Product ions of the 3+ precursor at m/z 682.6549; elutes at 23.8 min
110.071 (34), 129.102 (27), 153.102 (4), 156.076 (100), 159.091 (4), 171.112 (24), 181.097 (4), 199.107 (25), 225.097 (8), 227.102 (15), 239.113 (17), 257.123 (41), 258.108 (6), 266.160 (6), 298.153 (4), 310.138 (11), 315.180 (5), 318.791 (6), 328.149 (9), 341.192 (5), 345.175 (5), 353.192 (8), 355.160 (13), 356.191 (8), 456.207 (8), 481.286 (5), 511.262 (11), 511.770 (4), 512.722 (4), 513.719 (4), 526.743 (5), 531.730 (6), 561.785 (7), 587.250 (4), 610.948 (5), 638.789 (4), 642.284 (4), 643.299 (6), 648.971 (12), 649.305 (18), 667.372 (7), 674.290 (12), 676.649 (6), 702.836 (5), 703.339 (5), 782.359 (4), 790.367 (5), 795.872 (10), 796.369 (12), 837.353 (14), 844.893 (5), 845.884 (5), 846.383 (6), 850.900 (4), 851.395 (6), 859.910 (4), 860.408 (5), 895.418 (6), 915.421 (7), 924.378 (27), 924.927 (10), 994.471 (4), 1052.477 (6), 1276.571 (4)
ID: TPEQWKSHKSYSCQVTH
P(correct): 99%
PTMs: none
Molecular formula: C89H132N26O28S
Calculated mass: 2044.9425 Da
Error: +0.2 ppm
Matched intensity: 81%
Backbone bonds with an ion: 13 of 16
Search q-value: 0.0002
From protein: Immunoglobulin lambda constant 3 (IGLC3, P0DOY3)
Observed mass: 2044.943 Da
Residues the ladder does not order: S7-H8, S12-Q14
Ions assigned:
| m/z | ion |
|---|---|
| 156.076 | y1 |
| 257.123 | y2 |
| 110.071 | Imm-H |
| 924.378 | y8 |
| 199.107 | b2 |
| 171.112 | a2 |
| 649.305 | y16^3 iso1 |
| 239.113 | y2-H2O |
| 227.102 | int. PE |
| 837.353 | y7 |
| 355.160 | int. PEQ |
| 674.290 | y6 |
| 796.369 | y13^2 iso1 |
| 648.971 | y16^3 |
| 310.138 | b3-H2O |
| 795.872 | y13^2 |
| 328.149 | b3 |
| 353.192 | int. KSH |
| 456.207 | b4 |
| 356.191 | y3 |
| 225.097 | int. SH |
| 561.785 | b9^2 |
| 915.421 | y15-H2O^2 |
| 266.160 | int. HK |
| 1052.477 | y9 |
| 895.418 | b15^2 |
| 676.649 | precursor-H2O^3 |
| 846.383 | b14^2 iso1 |
| 851.395 | y14-NH3^2 |
| 258.108 | int. EQ |
| 703.339 | y12^2 iso1 |
| 845.884 | b14^2 |
| 860.408 | y14^2 iso1 |
| 526.743 | y9^2 |
| 315.180 | int. WK |
| 702.836 | y12^2 |
| 481.286 | int. KSHK |
| 159.091 | Imm-W |
| 994.471 | b8 |
| 638.789 | y11^2 |
| 859.910 | y14^2 |
| 1276.571 | y11 |
| 642.284 | b5 |
| 181.097 | b2-H2O |
| 850.900 | y14-H2O^2 |

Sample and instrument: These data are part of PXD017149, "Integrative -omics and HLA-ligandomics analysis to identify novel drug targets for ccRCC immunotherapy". The sample was sourced from Homo sapiens. Experimental condition: material: tumor tissue; clinical group: clear cell renal cell carcinoma; extract: HLA class II peptides (Tü39 and L243 immunoprecipitation). Undigested sample; no protease applied. Spectra were recorded on LTQ Orbitrap using HCD fragmentation.